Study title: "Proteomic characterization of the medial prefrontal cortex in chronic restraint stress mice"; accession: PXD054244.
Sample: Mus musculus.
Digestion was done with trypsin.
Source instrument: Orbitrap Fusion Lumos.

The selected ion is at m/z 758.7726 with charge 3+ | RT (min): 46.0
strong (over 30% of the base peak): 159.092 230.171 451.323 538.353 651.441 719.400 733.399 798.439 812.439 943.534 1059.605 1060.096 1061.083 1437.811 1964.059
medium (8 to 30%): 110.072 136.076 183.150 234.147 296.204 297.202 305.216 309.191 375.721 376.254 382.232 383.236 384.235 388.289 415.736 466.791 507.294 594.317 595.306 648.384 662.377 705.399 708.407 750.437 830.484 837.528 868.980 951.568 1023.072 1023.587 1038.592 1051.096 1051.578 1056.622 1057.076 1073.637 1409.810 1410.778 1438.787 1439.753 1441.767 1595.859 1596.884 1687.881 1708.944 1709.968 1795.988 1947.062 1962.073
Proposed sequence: (+304.21)-AMSRPILYSNWLSK(+304.21) [99%]
Modified residues: a TMTpro tag on the N-terminus and a TMTpro tag on K14 | Monoisotopic mass: 2273.2851 Da | Backbone bonds with an ion: 11 of 13
Ions assigned:
mz,ion
136.076,Y immonium
159.092,W immonium
305.216,tag ion
375.721,b4++
376.254,b1
415.736,b5-NH3++
451.323,y1
507.294,b2
538.353,y2
594.317,b3
651.441,y3
662.377,b9++
705.399,y9-H2O++
719.400,b10++
733.399,b4-NH3
750.437,b4
812.439,b11++
837.528,y4
868.980,b12++
943.534,b6-NH3
951.568,y5
1038.592,y6
1056.622,b7-NH3
1073.637,b7
1409.810,y9-H2O
1410.778,y9-NH3
1437.811,b10